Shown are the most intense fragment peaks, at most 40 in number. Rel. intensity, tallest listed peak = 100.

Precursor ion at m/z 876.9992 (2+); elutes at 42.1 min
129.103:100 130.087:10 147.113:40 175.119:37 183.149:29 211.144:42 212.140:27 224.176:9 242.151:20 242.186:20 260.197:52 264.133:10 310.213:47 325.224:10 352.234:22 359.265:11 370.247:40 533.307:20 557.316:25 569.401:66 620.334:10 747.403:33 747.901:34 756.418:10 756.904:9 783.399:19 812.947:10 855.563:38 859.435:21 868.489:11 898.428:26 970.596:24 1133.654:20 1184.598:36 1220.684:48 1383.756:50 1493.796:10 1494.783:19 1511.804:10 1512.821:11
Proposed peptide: KLQYSYDTGKPLVIK (high)
Mods: none
Molecular formula: C82H133N19O23
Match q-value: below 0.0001
Protein: Tyrosine--tRNA ligase (tyrS, Q1D838)
Residues: 34-48
Organism: Myxococcus xanthus
Precursor neutral mass: 1751.984 Da
Order taken from the database: T8-K10, P11-L12
Fragment matches:
| m/z | ion |
|---|---|
| 129.103 | y1-H2O+ |
| 569.401 | y5+ |
| 260.197 | y2+ |
| 1383.756 | y12+ |
| 1220.684 | y11+ |
| 310.213 | int(PLV) |
| 211.144 | int(PL) |
| 147.113 | y1+ |
| 370.247 | b3+ |
| 855.563 | y8+ |
| 1184.598 | b10+ |
| 747.901 | y13-NH3++ |
| 747.403 | b13++ |
| 183.149 | int(PL-CO) |
| 898.428 | b7+ |
| 970.596 | y9+ |
| 352.234 | b3-H2O+ |
| 1133.654 | y10+ |
| 242.151 | int(LQ) |
| 533.307 | b4+ |
| 242.186 | b2+ |
| 1494.783 | y13-NH3+ |
| 783.399 | b6+ |
| 359.265 | y3+ |
| 868.489 | precursor-NH3++ |
| 812.947 | y14++ |
| 130.087 | y1-NH3+ |
| 620.334 | b5+ |
| 1493.796 | b13+ |
| 756.418 | y13++ |
| 1511.804 | y13+ |
| 224.176 | b2-H2O+ |

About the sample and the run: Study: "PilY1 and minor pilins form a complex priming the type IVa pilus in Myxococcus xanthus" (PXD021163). organism=Myxococcus xanthus DK 1622. Recorded for this sample: strain: DK1622 derivative. Proteins were digested with trypsin. Acquired on Q Exactive.